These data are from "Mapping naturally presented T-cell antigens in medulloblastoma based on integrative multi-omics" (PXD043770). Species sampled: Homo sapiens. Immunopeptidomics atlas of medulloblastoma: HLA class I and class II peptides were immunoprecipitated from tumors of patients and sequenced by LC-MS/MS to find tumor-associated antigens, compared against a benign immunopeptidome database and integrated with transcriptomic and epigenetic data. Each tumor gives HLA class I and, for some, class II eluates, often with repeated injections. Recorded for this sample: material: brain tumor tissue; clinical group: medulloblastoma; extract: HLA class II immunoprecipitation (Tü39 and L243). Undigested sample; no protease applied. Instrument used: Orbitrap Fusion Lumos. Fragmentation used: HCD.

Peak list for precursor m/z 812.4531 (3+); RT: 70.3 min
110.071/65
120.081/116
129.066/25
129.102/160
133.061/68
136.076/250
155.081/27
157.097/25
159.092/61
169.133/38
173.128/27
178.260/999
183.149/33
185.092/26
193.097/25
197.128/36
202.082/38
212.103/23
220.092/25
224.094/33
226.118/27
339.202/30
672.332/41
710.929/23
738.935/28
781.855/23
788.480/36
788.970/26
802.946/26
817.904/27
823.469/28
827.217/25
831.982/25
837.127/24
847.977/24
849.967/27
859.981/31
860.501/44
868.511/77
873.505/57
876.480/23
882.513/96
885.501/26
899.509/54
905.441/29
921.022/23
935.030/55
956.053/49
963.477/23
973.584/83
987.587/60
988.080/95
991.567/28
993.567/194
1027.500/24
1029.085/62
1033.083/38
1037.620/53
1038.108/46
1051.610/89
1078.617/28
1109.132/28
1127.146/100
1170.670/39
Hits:
1) LAGRDLSRLPQLVGVSTPLQGGSN: good, 90%
Modifications: none
Elemental formula: C104H179N33O34
Calculated mass: 2434.3292 Da
Fragment annotation:
110.071/65 <?>
120.081/116 <?>
129.066/25 <?>
129.102/160 <?>
133.061/68 <y1>
136.076/250 <?>
155.081/27 <?>
157.097/25 <?>
159.092/61 <?>
169.133/38 <?>
173.128/27 <?>
178.260/999 <?>
183.149/33 <?>
185.092/26 <?>
193.097/25 <?>
197.128/36 <?>
202.082/38 <y2-H2O>
212.103/23 <?>
220.092/25 <y2>
224.094/33 <?>
226.118/27 <?>
339.202/30 <?>
672.332/41 <y7>
710.929/23 <?>
738.935/28 <b14++>
781.855/23 <?>
788.480/36 <b15++>
788.970/26 <?>
802.946/26 <?>
817.904/27 <?>
823.469/28 <b16-NH3++>
827.217/25 <?>
831.982/25 <b16++>
837.127/24 <?>
847.977/24 <?>
849.967/27 <?>
859.981/31 <?>
860.501/44 <?>
868.511/77 <?>
873.505/57 <b17-H2O++>
876.480/23 <?>
882.513/96 <b17++>
885.501/26 <?>
899.509/54 <?>
905.441/29 <?>
921.022/23 <?>
935.030/55 <?>
956.053/49 <?>
963.477/23 <?>
973.584/83 <?>
987.587/60 <b19++>
988.080/95 <b19++ isotope>
991.567/28 <?>
993.567/194 <?>
1027.500/24 <?>
1029.085/62 <?>
1033.083/38 <?>
1037.620/53 <?>
1038.108/46 <?>
1051.610/89 <b20++>
1078.617/28 <?>
1109.132/28 <?>
1127.146/100 <?>
1170.670/39 <?>